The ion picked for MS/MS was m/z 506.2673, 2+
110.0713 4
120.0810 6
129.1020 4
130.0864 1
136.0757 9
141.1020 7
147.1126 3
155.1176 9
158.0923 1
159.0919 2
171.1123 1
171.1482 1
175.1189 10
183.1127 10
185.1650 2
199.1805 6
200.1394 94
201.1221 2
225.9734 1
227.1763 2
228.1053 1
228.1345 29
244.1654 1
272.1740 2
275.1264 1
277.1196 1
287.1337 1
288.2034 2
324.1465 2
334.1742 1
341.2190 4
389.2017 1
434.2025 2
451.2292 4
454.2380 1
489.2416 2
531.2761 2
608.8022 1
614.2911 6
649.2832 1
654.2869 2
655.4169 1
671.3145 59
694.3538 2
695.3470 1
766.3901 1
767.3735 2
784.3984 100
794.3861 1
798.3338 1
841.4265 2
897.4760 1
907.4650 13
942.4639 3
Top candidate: NIIGYFER
Probability: 0.99
Lower-ranked matches: none close
Calculated mass: 1010.5185 Da; Error: +1.5 ppm; Matched intensity: 79%; Measured neutral mass: 1010.520 Da; Order taken from the database: F6-E7
Annotation: 120.0810 imm. F, 136.0757 imm. Y, 158.0923 y1-NH3, 171.1123 int. IG, 175.1189 y1, 199.1805 int. II-CO, 200.1394 a2, 227.1763 int. II, 228.1345 b2, 277.1196 int. FE, 287.1337 y2-NH3, 334.1742 int. IGY, 341.2190 b3, 434.2025 y3-NH3, 451.2292 y3, 614.2911 y4, 654.2869 y5-NH3, 671.3145 y5, 766.3901 y6-H2O, 767.3735 y6-NH3, 784.3984 y6, 897.4760 y7

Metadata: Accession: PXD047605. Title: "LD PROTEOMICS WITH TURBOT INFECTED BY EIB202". Biological source: Scophthalmus maximus. Conditions of this sample: material: liver lipid droplets; time: 48 hours post-injection; treatment: PBS injection (control). Protease used: trypsin. Acquisition details: instrument Q Exactive HF, fragmentation HCD.